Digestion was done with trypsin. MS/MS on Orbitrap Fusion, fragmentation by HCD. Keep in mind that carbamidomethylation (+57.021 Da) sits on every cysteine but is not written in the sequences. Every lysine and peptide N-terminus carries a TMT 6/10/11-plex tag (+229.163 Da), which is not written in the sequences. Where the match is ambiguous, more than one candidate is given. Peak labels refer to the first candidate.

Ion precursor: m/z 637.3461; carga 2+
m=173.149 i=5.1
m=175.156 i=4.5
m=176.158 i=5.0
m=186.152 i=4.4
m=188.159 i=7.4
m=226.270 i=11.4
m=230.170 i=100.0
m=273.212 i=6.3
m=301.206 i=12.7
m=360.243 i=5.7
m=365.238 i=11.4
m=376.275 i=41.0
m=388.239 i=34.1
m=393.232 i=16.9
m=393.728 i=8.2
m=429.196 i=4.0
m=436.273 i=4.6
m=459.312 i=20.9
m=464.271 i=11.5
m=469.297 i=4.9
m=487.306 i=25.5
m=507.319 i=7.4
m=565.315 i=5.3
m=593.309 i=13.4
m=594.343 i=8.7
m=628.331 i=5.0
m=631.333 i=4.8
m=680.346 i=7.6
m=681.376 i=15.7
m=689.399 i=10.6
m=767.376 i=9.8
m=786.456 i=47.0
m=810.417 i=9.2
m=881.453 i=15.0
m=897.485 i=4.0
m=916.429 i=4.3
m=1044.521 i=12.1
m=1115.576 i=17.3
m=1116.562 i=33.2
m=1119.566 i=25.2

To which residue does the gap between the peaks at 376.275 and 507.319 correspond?
Measured gap 131.044 versus residue mass 131.040: a match to methionine (M).

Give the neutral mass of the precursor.
Evaluating 2 × (m/z − 1.00728) gives 1272.678 Da.

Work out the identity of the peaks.
y1 +K (376.275); y2 +M (507.319); y3 +S (594.343); y4 +S (681.376); y5 +E (810.417); y6 +A (881.453); b1 +Y (393.232); b2 +A (464.271); b3 +E (593.309); b4 +S (680.346); b5 +S (767.376); a1 (365.238); a2 (436.273); a3 (565.315); parent-H2O^2+ (628.331); intact tag (230.170)

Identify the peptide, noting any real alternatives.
{"YAESSMK": 0.99}

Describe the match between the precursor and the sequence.
m/z calculated: 637.3468. Resulting error: -1.0 ppm.

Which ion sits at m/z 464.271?
The peak at m/z 464.271 is assigned to b2, which represents the first 2 residues (YA), charge 1+.

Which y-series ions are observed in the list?
y1, y2, y3, y4, y5 and y6.